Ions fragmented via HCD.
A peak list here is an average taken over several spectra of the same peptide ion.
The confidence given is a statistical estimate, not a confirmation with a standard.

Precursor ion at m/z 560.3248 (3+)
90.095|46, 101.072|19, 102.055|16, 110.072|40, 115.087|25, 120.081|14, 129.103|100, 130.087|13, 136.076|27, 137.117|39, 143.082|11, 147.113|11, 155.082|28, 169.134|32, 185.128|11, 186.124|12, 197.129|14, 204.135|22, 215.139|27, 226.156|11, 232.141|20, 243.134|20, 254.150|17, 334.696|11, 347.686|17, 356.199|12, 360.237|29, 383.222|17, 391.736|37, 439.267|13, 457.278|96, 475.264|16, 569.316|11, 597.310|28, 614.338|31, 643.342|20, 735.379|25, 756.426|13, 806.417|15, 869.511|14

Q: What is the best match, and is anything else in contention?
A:
1. RTKNNPVLIGEPGVGK: 99%

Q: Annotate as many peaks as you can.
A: y1-H2O = 129.103; y5 = 457.278; b5 = 614.338; b5-NH3 = 597.310; y2 = 204.135; y7 = 643.342; internal PGV = 254.150; b6-NH3²⁺ = 347.686; Imm-E = 102.055; y9 = 869.511; y8 = 756.426; y1-NH3 = 130.087; b6²⁺ = 356.199; y2-H2O = 186.124; y1 = 147.113